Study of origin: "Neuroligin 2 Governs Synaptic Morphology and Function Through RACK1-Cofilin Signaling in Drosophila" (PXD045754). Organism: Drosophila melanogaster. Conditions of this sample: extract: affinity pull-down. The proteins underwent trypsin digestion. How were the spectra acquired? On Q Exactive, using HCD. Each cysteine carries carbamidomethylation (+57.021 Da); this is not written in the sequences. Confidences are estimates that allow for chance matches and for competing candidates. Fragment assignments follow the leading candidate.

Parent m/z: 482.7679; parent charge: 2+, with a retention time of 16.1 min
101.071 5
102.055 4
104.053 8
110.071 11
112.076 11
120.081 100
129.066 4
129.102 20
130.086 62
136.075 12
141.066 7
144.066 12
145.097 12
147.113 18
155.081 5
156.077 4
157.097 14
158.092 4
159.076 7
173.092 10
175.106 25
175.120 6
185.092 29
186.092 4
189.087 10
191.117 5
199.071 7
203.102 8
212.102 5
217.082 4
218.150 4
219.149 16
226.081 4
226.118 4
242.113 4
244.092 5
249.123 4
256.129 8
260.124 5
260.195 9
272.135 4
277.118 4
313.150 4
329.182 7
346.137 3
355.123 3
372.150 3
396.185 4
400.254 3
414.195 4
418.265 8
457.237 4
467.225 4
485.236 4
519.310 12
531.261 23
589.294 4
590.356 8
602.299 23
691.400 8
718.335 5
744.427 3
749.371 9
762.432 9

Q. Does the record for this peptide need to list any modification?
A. None.

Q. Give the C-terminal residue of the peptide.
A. Lysine [K].

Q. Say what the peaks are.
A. {"147.113": "y1 +K", "260.195": "y2 +L", "418.265": "y4 +GT", "519.310": "y5 +T", "590.356": "y6 +A", "691.400": "y7 +T", "762.432": "y8 +A", "203.102": "b2 +TT", "129.102": "y1-H2O", "130.086": "y1-NH3", "400.254": "y4-H2O", "744.427": "y8-H2O", "185.092": "b2-H2O", "256.129": "b3-H2O", "175.106": "a2", "242.113": "int. TGT-H2O", "260.124": "int. TGT"}

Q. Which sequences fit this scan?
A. TTATATGTLK
How sure: 0.99

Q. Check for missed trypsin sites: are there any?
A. Missed sites: 0.

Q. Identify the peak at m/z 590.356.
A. The ion y6 gives the peak at m/z 590.356; it corresponds to the last 6 residues (ATGTLK), charge 1+.

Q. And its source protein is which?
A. Isoform 2 of Nicotinate phosphoribosyltransferase (Naprt, Q9VQX4-2), residues 387 to 396 (not unique: other genes encoding it, 2).

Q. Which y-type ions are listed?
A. y1, y2, y4, y5, y6, y7 and y8.